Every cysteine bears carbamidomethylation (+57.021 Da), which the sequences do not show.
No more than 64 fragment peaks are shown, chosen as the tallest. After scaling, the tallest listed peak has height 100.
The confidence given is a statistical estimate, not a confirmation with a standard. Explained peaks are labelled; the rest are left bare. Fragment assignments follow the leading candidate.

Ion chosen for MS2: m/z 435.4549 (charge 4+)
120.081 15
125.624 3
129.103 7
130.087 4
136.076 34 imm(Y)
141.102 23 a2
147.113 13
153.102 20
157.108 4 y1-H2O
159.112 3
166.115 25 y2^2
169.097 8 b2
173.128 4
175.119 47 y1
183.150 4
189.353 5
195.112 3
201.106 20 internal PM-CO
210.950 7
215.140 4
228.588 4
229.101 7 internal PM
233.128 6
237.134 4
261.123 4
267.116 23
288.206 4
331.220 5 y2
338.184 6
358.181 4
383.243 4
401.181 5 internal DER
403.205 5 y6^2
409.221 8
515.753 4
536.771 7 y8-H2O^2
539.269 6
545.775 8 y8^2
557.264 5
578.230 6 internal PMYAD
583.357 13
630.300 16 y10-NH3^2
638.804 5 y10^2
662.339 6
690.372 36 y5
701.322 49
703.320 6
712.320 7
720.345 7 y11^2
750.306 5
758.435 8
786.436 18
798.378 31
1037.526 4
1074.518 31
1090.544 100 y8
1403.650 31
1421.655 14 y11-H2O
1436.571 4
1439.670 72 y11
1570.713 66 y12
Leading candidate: APMYADERDLMDRR
Reliability: near certain, 99%
Other candidates: none close
Modifications: none | Chemical formula: C71H115N23O24S2 | Mass error: -1.3 ppm | Bonds covered: 8 of 13 | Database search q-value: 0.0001

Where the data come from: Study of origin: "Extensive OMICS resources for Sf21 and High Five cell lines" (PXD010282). The study covers Spodoptera frugiperda and Trichoplusia ni. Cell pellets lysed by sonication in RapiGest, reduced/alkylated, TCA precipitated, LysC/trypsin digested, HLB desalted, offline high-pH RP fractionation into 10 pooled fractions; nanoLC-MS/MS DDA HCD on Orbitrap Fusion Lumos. The peptides result from digestion with trypsin. Fragment m/z values are singly charged equivalents where a charge could be assigned, and as recorded otherwise.